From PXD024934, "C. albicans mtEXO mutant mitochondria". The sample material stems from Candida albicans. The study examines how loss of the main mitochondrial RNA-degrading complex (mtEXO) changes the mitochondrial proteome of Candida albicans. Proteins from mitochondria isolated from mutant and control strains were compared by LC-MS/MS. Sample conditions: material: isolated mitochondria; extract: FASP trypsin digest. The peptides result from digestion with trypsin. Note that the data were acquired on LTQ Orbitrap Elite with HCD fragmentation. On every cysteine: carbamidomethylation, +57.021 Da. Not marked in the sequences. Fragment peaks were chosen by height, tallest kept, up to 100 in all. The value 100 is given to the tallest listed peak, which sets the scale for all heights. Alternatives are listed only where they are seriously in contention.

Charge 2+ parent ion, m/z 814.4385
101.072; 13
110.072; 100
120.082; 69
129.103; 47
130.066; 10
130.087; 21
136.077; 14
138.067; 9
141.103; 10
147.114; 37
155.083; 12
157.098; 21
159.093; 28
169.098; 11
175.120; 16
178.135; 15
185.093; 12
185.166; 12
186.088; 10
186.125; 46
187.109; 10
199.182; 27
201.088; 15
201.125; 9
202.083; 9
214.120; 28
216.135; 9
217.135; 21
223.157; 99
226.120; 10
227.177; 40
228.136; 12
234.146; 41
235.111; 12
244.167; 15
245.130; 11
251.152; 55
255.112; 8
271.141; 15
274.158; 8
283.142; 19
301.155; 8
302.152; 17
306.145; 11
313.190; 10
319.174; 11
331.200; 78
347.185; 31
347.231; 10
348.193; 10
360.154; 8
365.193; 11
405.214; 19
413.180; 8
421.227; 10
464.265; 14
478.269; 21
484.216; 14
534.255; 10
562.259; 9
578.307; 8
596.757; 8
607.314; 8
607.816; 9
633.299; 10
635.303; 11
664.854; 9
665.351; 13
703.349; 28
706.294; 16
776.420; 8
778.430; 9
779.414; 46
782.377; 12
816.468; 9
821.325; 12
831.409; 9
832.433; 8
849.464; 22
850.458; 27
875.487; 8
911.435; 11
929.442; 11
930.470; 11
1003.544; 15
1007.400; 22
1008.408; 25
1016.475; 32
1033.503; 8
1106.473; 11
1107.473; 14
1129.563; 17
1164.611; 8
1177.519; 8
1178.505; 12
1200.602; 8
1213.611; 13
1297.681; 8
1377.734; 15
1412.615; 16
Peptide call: HINVNSIAPGFFPSK 0.99
Modifications: none
Chemical formula: C76H114N20O20
Error: +6.5 ppm
Explained intensity: 52%
Protein match: Uncharacterized protein (CAALFM_C104460CA, Q59RC4)
Position in protein: 192-206
Neutral mass: 1626.862 Da
Residues the ladder does not order: H1-I2, S6-I7, P9-G10
Ions assigned: 110.072 [H immonium] | 120.082 [F immonium] | 129.103 [y1-H2O] | 130.087 [y1-NH3] | 141.103 [int(AP-CO)] | 147.114 [y1] | 155.083 [int(PG)] | 157.098 [int(PS-CO)] | 169.098 [int(AP)] | 185.093 [int(PS)] | 201.125 [int(SI)] | 202.083 [int(NS)] | 216.135 [y2-H2O] | 217.135 [int(FP-CO)] | 223.157 [a2] | 226.120 [int(APG)] | 228.136 [int(IN)] | 234.146 [y2] | 245.130 [int(FP)] | 251.152 [b2] | 302.152 [int(PGF)] | 313.190 [y3-H2O] | 331.200 [y3] | 347.185 [b3-H2O] | 365.193 [b3] | 464.265 [b4] | 478.269 [y4] | 578.307 [b5] | 778.430 [b7] | 779.414 [y7] | 832.433 [b8-NH3] | 849.464 [b8] | 850.458 [y8] | 1003.544 [b10] | 1164.611 [y11] | 1297.681 [b12] | 1377.734 [y13]
Further peaks fit a co-eluting peptide: NVSFAVWDCGGQER [z=2] - 175.120 [y1] | 214.120 [b2] | 301.155 [b3] | 706.294 [y6] | 821.325 [y7] | 1106.473 [y9] | 1177.519 [y10]